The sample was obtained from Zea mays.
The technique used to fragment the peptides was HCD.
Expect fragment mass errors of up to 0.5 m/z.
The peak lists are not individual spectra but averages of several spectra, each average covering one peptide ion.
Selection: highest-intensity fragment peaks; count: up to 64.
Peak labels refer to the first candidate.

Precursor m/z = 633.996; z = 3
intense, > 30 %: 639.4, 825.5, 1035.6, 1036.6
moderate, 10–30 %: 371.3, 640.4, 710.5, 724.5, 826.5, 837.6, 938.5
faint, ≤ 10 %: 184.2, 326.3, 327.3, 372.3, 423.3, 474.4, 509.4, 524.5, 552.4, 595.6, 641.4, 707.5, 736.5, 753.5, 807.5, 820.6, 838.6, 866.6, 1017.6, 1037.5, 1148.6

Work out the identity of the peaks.
* 423.3 = y3+
* 552.4 = y4+
* 710.5 = y6+
* 825.5 = y7+
* 938.5 = y8+
* 1035.6 = y9+
* 1148.6 = y10+
* 371.3 = b3+
* 1017.6 = y9-H2O+
* 724.5 = a6+
* 837.6 = a7+
* 639.4 = y5+ or b5+
* 372.3 = b3+ 13C
* 826.5 = y7+ 13C
* 1036.6 = y9+ 13C

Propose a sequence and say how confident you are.
RVDMHLLPLDASEFTR (prob. 0.99)

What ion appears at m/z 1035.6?
At m/z 1035.6 the ion is y9+, which denotes the last 9 residues (PLDASEFTR), charge 1+.

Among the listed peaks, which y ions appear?
y3, y4, y6, y7, y8, y9 and y10.

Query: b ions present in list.
b3.